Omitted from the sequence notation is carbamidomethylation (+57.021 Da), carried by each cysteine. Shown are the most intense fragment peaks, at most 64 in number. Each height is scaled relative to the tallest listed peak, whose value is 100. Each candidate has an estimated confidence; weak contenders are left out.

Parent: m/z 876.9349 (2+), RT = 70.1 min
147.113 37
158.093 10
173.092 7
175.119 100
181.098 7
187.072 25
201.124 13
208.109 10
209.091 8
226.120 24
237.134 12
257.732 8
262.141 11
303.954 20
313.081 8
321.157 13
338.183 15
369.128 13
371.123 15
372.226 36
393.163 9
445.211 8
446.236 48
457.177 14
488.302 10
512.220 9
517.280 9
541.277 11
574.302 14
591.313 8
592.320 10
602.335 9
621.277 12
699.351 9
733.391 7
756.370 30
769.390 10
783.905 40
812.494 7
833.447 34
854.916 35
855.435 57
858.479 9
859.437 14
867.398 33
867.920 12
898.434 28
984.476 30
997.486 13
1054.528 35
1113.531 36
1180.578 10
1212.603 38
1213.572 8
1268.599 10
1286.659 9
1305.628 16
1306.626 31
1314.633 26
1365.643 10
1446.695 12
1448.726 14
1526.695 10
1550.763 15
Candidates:
1) GETPRVEEVGPYTYR (99%)
Mods: none
Formula: C77H117N21O26
Monoisotopic mass: 1751.8479 Da
Error: +4.2 ppm
Share of listed intensity explained: 46%
Cleavages seen: 10 of 14
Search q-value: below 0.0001
Stretches of unproven order: G1-E2, T3-R5, P11-Y12
Peaks accounted for:
mz,ion
175.119,y1
338.183,y2
699.351,y5
756.370,y6
855.435,y7
984.476,y8
1113.531,y9
1212.603,y10
783.905,y13^2+
187.072,b2
541.277,b5
769.390,b7
898.434,b8
997.486,b9
1054.528,b10
1314.633,b12
158.093,y1-NH3
321.157,y2-NH3
1448.726,y12-NH3
867.920,parent-H2O^2+

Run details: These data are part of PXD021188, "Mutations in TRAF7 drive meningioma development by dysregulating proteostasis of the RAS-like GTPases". Sample: Homo sapiens. Sample details: material: primary meningeal cells; extract: tryptic digest, total proteome. Protein cleavage by trypsin. The instrument used was Q Exactive HF.